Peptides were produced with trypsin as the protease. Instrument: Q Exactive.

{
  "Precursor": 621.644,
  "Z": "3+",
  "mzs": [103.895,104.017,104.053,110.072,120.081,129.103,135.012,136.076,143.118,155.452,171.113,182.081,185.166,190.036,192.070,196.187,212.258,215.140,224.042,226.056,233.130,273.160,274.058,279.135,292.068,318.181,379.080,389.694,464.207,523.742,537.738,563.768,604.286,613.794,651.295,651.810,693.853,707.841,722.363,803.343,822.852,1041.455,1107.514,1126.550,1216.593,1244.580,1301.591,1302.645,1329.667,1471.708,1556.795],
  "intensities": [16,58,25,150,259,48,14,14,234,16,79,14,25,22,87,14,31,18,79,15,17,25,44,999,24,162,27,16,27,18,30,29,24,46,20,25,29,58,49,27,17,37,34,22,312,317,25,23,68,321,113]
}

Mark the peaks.
immonium H 110.072, immonium F 120.081, immonium Y 136.076, a2 143.118, b2 171.113, y1 182.081, internal IT 215.140, y2 279.135, b3 318.181, b11-H2O²⁺ 613.794, b13²⁺ 707.841, b10 1107.514, a11 1216.593, b11 1244.580, b14 1471.708

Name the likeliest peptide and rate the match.
#1 GLFITHGHEDHIGGIPY - 99%

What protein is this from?
Ribonuclease J1 (rnjA, Q45493), residues 69 to 85.

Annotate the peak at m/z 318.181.
m/z 318.181 is labelled b3, which refers to the first 3 residues (GLF), charge 1+.

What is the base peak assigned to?
That's y2 at m/z 279.135, in other words the last 2 residues (PY), charge 1+.